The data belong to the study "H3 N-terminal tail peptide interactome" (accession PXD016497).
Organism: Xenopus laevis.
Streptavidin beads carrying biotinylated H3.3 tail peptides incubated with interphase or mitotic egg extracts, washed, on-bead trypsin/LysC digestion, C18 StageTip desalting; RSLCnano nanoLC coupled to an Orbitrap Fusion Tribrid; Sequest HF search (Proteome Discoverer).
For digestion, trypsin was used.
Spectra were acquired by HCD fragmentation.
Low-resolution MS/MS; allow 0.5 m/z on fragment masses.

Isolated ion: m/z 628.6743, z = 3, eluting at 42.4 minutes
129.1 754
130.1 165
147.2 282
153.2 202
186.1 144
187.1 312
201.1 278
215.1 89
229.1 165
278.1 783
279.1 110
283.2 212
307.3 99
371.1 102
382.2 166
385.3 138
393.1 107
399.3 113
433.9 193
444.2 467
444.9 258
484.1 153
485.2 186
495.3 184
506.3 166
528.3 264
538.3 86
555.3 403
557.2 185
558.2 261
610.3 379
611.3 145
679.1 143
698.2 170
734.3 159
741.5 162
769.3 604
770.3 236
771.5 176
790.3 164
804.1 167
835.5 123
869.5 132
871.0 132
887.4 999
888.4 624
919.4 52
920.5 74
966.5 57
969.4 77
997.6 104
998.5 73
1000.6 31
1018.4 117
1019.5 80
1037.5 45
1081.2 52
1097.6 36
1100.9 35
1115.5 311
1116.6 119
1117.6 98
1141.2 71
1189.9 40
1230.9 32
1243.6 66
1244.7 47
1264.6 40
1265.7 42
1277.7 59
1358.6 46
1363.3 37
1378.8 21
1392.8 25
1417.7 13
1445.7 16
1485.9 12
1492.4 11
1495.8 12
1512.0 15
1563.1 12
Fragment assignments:
m/z 147.2: y1
m/z 278.1: y2
m/z 393.1: y3
m/z 506.3: y4
m/z 790.3: y7
m/z 887.4: y8
m/z 444.2: y8++
m/z 1018.4: y9
m/z 1115.5: y10
m/z 558.2: y10++
m/z 1243.6: y12
m/z 679.1: y13++
m/z 835.5: y16++
m/z 557.2: y16+++
m/z 215.1: b2
m/z 528.3: b5
m/z 769.3: b8
m/z 385.3: b8++
m/z 433.9: b9++
m/z 997.6: b10
m/z 1378.8: b14
m/z 804.1: b16++
m/z 869.5: b17++
m/z 129.1: y1-H2O
m/z 1097.6: y10-H2O
m/z 382.2: b4-H2O
m/z 187.1: a2
m/z 770.3: b8 iso1
m/z 888.4: y8 iso1
m/z 998.5: b10 iso1
m/z 1019.5: y9 iso1
m/z 1116.6: y10 iso1
m/z 1244.7: y12 iso1
Top hit: DVKGQIGAPMPGKVIDMK
Estimated confidence: high, 99%
Elemental formula: C82H142N22O24S2 | Calculated monoisotopic mass: 1883.0009 Da | Share of listed intensity explained: 62% | Protein: Pyruvate carboxylase (LOC108715122, A0A1L8GCZ4) | Taxon: Xenopus laevis | Measured neutral mass: 1883.001 Da